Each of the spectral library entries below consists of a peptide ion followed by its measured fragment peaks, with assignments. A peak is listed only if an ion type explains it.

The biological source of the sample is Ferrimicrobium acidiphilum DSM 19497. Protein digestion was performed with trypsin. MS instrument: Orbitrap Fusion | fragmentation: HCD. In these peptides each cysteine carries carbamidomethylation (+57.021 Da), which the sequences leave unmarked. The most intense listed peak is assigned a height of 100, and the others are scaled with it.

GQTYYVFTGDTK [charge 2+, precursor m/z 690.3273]
> 129.102; 61 = y1-H2O
> 345.182; 31 = y3-H2O
> 521.255; 51 = y5
> 668.327; 100 = y6
> 767.400; 58 = y7
> 930.456; 93 = y8
> 1093.527; 38 = y9
> 1194.574; 71 = y10
Assignment confidence: firm

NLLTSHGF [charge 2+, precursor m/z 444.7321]
> 110.071; 7 = Imm-H
> 166.086; 2 = y1
> 195.088; 3 = int HG
> 197.103; 2 = int SH-CO
> 199.180; 5 = int LL-CO
> 200.139; 100 = a2
> 211.108; 2 = b2-NH3
> 223.108; 3 = y2
> 225.098; 7 = int SH
> 227.176; 1 = int LL
> 228.134; 23 = b2
> 282.120; 2 = int SHG
> 308.135; 3 = int TSH-H2O
> 323.209; 2 = b3-H2O
> 324.192; 2 = b3-NH3
> 326.146; 8 = int TSH
> 341.218; 9 = b3
> 360.167; 26 = y3
> 378.706; 2 = y7-H2O²⁺
> 383.168; 4 = int TSHG
> 429.187; 2 = y4-H2O
> 439.230; 10 = int LTSH
> 447.199; 16 = y4
> 530.235; 3 = y5-H2O
> 548.246; 37 = y5
> 643.319; 8 = y6-H2O
> 661.330; 70 = y6
> 774.417; 4 = y7
Assignment confidence: firm